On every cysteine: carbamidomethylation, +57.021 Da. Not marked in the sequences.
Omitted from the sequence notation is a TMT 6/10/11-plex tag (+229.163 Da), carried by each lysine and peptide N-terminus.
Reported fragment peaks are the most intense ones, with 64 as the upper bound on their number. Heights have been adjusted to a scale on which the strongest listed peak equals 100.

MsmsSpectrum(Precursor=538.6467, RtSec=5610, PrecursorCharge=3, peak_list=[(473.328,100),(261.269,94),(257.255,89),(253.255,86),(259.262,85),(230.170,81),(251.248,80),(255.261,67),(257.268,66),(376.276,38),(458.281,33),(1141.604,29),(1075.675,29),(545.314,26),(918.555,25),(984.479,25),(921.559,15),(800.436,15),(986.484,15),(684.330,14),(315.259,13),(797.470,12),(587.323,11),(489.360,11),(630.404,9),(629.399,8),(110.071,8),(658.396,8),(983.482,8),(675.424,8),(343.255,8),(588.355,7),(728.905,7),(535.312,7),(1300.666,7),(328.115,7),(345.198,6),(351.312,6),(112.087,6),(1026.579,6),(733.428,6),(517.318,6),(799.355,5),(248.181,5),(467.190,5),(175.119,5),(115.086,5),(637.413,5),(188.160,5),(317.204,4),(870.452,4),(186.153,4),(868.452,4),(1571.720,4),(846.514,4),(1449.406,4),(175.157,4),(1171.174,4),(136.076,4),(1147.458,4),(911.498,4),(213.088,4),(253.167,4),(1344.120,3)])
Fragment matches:
| m/z | ion |
|---|---|
| 376.28 | y1 |
| 473.33 | y2 |
| 588.36 | y3 |
| 800.44 | y5 |
| 535.31 | y7^2+ |
| 343.26 | b1 |
| 458.28 | b2 |
| 545.31 | b3 |
| 658.40 | b4 |
| 1026.58 | b7 |
| 1141.60 | b8 |
| 797.47 | b5-NH3 |
| 315.26 | a1 |
| 517.32 | a3 |
| 630.40 | a4 |
| 328.12 | internal PDD |
| 112.09 | immonium R-NH3 |
| 230.17 | intact tag |
Possible identities: {"LDSLRPDDPK": "99%"}
Formula: C65[13C]8H122N16[15N]2O22 | Error: -0.5 ppm | Share of listed intensity explained: 32% | Bonds covered: 8 of 9 | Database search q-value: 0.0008 | From protein: Wntless GOLD domain-containing protein (MGAL_10B021144, A0A8B6F1U1) | Neutral mass: 1612.918 Da | Stretches of unproven order: P6-D7

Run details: The sample analysed here came from Mytilus galloprovincialis. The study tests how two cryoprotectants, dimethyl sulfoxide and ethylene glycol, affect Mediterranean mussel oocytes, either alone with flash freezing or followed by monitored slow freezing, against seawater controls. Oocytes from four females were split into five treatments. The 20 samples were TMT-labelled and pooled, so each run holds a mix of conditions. The sample: material: oocytes; multiplexed conditions: seawater control, DMSO 1.5 M, ethylene glycol 1.5 M, each cryoprotectant with flash freezing or monitored slow freezing; fraction: 4. The protease used was trypsin. Analysis was carried out on LTQ Orbitrap Elite.